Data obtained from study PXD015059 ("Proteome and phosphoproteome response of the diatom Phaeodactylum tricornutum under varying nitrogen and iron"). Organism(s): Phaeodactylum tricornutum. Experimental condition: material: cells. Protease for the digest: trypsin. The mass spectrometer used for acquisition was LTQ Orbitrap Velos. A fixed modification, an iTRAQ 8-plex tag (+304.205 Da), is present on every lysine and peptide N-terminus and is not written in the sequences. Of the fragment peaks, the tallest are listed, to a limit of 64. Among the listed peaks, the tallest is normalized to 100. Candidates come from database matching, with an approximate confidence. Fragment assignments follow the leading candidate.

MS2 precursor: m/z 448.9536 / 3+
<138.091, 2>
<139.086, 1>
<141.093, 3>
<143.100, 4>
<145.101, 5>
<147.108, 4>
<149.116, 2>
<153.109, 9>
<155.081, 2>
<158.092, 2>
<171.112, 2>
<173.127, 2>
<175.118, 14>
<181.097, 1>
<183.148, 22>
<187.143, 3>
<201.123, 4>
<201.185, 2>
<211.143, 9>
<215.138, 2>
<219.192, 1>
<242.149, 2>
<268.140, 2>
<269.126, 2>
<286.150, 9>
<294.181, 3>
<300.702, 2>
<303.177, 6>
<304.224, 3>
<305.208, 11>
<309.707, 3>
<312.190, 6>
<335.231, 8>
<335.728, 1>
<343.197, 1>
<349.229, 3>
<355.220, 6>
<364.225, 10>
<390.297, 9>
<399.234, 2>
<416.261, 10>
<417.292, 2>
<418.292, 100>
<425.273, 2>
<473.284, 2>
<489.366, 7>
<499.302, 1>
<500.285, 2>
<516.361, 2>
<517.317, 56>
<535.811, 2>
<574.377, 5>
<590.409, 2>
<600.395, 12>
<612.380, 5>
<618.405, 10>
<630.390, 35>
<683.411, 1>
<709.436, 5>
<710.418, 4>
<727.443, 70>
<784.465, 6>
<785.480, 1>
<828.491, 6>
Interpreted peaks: b1 (418.29) | y6 (727.44) | y5 (630.39) | int. PL-CO (183.15) | y1 (175.12) | b3-H2O (600.40) | y3 (416.26) | y6++ (364.23) | b3 (618.41) | a1 (390.30) | y2-NH3 (286.15) | int. PL (211.14) | a2 (489.37) | y7 (828.49) | y2 (303.18) | y6-H2O++ (355.22) | int. TPL (312.19) | y5-H2O (612.38) | y6-H2O (709.44) | y6-NH3 (710.42) | int. VT (201.12) | int. LT-CO (187.14) | int. TPL-H2O (294.18) | int. LT (215.14) | a3 (590.41) | y3-NH3 (399.23) | int. VT-CO (173.13) | int. LQ (242.15) | y4-NH3 (500.29) | int. PLTL (425.27) | y1-NH3 (158.09) | y4-H2O (499.30) | int. TLQ (343.20)
Candidates, best first:
1. LVTPLTLQR (confidence 99%)
Cleavages seen: 7 of 8 | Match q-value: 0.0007 | Protein: 40S ribosomal protein S6 (PHATR_18559, B5Y4X4) | Protein positions: 179-187 | Protein's organism: Phaeodactylum tricornutum | Observed mass: 1343.839 Da | Order not fixed by the main ion series: L5-T6